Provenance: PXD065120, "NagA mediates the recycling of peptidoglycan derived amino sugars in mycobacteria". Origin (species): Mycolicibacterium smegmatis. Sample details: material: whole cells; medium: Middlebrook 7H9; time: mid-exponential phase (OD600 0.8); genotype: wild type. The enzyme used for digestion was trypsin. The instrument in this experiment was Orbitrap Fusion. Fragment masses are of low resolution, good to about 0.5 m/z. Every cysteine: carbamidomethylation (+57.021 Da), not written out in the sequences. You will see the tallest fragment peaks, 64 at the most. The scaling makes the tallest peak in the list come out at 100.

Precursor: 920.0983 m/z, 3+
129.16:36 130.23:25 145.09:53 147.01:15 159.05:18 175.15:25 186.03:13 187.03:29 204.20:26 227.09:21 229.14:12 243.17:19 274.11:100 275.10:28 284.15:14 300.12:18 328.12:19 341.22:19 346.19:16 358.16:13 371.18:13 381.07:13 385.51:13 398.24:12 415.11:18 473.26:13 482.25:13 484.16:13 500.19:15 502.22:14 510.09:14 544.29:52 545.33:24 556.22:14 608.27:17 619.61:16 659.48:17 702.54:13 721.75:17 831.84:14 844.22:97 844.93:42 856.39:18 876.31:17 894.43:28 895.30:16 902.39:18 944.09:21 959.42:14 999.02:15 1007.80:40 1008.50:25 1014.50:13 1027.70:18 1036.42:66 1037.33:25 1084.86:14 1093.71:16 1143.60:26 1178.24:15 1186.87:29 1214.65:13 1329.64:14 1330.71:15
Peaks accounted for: 129.16 (y1-H2O), 145.09 (b2), 147.01 (y1), 204.20 (y2), 274.11 (b3), 346.19 (y4), 484.16 (b5-H2O), 502.22 (b5), 544.29 (y6), 545.33 (y6 iso1), 721.75 (y14++), 844.22 (y16++), 894.43 (y17++), 1007.80 (y19++), 1014.50 (y10), 1036.42 (y20++), 1093.71 (y21++), 1143.60 (y11), 1186.87 (y23++), 1214.65 (y12), 1329.64 (y13)
Shortlist:
* SGEIDADGPETPFIDAEAQRDPTAAGK [0.99]
Modified residues: none | Calculated mass: 2757.2729 Da | Cleavages seen: 18 of 26 | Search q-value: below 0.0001 | Source protein: Aminopeptidase N (MSMEI_4573, I7FI17) | Residues: 704-730 | Protein's organism: Mycolicibacterium smegmatis | Observed mass: 2757.273 Da | Residues the ladder does not order: S1-G2, P9-E10, P12-F13, A18-D21, P22-T23